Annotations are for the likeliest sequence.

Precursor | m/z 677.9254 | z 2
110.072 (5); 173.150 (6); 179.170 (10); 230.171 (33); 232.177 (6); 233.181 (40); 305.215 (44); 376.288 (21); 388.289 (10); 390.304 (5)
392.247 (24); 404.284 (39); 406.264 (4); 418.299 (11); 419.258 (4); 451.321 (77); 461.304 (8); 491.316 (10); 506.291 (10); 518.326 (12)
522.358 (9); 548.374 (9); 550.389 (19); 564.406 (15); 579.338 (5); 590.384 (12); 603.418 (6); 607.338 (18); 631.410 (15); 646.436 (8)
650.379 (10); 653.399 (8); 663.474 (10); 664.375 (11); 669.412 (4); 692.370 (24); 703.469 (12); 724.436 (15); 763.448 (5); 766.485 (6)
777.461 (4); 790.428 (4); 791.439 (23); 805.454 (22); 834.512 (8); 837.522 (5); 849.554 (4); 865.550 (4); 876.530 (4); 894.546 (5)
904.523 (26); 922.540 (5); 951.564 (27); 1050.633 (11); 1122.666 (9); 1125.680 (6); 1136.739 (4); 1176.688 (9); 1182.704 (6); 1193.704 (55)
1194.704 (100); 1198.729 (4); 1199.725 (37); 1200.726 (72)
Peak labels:
451.321: y1
564.406: y2
724.436: y3
837.522: y4
419.258: y4²⁺
894.546: y5
951.564: y6
404.284: b1
461.304: b2
518.326: b3
631.410: b4
791.439: b5
904.523: b6
376.288: a1
603.418: a4
763.448: a5
876.530: a6
669.412: parent-NH3²⁺
305.215: cleaved tag
Best candidate: [+304.2071]-VGGLC[+57.0215]LK[+304.2071] 0.99
PTMs: a TMTpro tag on the N-terminus, carbamidomethylation on C5 and a TMTpro tag on K7 | Monoisotopic mass: 1353.8299 Da | Mass error: +4.7 ppm | Share of listed intensity explained: 34% | Bonds covered: 6 of 6 | From protein: Serologically defined colon cancer antigen 8 (SDCCAG8, Q86SQ7) | Position in protein: 279-285 | Species: Homo sapiens | Precursor neutral mass: 1353.836 Da | Stretches of unproven order: none

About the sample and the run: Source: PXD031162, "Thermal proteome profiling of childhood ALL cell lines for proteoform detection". Sample: Homo sapiens. Thermal proteome profiling of 20 childhood B cell precursor acute lymphoblastic leukemia cell lines was used to detect functional proteoform groups from peptide melting curves and to link proteoform thermal stability to drug sensitivity. Each TMTpro 16-plex set combines eight heating temperatures (41–63 °C) of two cell lines and was deeply fractionated by HiRIEF before LC-MS/MS. Experimental condition: material: cells; health: childhood B cell precursor acute lymphoblastic leukemia; extract: soluble protein after heat treatment; fraction: 56. The enzyme used for digestion was trypsin. Acquired on Q Exactive HF with HCD.